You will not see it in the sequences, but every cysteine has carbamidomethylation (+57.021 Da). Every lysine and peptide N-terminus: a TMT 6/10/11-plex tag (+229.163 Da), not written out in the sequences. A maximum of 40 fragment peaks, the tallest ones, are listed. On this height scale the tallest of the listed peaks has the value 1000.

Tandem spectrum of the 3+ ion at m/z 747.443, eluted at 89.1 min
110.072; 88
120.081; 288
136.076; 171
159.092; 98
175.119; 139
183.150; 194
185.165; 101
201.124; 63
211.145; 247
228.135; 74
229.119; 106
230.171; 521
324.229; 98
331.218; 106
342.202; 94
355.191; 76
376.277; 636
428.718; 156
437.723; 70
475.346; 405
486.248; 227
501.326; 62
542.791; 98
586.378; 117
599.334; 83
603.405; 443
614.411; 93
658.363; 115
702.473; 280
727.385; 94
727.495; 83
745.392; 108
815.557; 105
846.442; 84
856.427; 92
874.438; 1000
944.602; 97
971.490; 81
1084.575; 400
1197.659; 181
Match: TPETSEPLLVELVQVK
P(correct): 99%
Cleavages seen: 13 of 15
Measured neutral mass: 2239.307 Da
Order taken from the database: P2-T4
Annotation: 183.150 (internal PL-CO), 201.124 (internal VE-CO), 211.145 (internal PL), 228.135 (internal VQ), 229.119 (internal VE), 230.171 (cleaved tag), 324.229 (internal PLL), 331.218 (b1), 342.202 (internal LVE), 376.277 (y1), 475.346 (y2), 586.378 (y3-NH3), 603.405 (y3), 658.363 (b4), 702.473 (y4), 727.385 (b5-H2O), 745.392 (b5), 815.557 (y5), 846.442 (a6), 856.427 (b6-H2O), 874.438 (b6), 944.602 (y6), 971.490 (b7), 1084.575 (b8), 1197.659 (b9)

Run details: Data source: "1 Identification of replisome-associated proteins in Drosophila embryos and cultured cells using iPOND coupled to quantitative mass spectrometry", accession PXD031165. The sample analysed here came from Drosophila melanogaster. Peptides were generated by digestion with trypsin. For these spectra the fragmentation method was HCD.